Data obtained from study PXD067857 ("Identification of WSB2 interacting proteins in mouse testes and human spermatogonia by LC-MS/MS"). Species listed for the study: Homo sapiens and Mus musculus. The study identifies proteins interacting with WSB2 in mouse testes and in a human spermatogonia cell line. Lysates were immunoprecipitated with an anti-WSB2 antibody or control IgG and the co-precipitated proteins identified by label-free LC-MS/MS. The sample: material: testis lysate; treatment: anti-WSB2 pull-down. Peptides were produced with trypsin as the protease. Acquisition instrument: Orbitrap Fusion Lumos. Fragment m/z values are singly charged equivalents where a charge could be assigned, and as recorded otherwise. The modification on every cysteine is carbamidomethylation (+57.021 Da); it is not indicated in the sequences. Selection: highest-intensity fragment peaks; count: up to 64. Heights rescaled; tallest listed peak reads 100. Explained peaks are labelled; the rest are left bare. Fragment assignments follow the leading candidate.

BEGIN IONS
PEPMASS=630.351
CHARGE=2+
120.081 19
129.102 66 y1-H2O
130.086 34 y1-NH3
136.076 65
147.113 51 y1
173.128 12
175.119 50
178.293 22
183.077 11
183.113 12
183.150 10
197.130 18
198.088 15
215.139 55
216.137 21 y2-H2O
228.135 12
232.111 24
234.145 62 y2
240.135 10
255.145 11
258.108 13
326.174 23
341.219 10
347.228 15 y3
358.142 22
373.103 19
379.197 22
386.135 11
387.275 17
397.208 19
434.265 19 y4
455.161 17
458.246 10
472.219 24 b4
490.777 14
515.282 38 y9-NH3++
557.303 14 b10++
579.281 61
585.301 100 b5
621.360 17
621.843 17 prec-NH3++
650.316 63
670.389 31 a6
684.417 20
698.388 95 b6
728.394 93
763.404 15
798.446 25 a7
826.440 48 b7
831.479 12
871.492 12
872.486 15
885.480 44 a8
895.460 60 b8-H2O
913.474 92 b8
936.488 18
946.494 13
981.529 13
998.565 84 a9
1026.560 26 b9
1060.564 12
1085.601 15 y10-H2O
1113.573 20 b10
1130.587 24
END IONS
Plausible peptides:
#1 RGEELLQSLSK | 0.99
PTMs: none; Formula: C53H94N16O19; Theoretical neutral mass: 1258.6881 Da; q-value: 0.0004; From protein: Stalled ribosome sensor GCN1 (Gcn1, E9PVA8); Protein positions: 2624-2634; Protein's organism: Mus musculus; Measured neutral mass: 1258.687 Da